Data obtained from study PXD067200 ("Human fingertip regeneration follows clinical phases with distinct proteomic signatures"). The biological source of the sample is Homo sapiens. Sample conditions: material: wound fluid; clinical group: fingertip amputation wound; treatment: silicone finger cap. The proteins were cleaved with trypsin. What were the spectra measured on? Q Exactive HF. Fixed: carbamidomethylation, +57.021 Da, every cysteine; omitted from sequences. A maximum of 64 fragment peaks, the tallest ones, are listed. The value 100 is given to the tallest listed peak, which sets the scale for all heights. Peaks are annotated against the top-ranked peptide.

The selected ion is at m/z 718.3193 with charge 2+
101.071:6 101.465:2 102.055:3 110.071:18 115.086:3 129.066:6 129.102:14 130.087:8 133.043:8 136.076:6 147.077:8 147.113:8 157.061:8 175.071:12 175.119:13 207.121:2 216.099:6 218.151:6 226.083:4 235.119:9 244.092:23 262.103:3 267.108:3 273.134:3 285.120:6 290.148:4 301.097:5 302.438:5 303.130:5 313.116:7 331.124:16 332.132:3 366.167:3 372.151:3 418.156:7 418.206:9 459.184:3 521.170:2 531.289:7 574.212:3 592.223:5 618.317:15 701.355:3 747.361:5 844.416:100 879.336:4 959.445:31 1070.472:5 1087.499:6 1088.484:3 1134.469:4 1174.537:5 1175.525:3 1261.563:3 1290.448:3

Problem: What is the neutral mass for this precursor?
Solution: In daltons, 1434.624, from (m/z − 1.00728) × 2.

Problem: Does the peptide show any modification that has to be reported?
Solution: None to report.

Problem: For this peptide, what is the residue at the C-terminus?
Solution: Arginine, R.

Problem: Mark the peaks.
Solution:
175.119,y1
290.148,y2
418.206,y3
531.289,y4
618.317,y5
747.361,y6
844.416,y7
959.445,y8
1087.499,y9
1174.537,y10
1261.563,y11
175.071,b2
262.103,b3
592.223,b6
1070.472,y9-17
157.061,b2-18
244.092,b3-18
331.124,b4-18
459.184,b5-18
574.212,b6-18
147.077,a2
216.099,SQ internal
285.120,SSQ-18 internal
303.130,SSQ internal
418.156,SSQD internal
101.071,imm Q
102.055,imm E

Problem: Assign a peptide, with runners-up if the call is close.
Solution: SSSSQDPESLQDR [very high, 99%]

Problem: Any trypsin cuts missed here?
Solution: None present.

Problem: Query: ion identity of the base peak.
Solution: The signal at m/z 844.416 is annotated y7: the last 7 residues (PESLQDR), charge 1+.

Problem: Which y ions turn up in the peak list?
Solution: y1, y2, y3, y4, y5, y6, y7, y8, y9, y10 and y11.

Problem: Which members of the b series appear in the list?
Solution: b2, b3 and b6.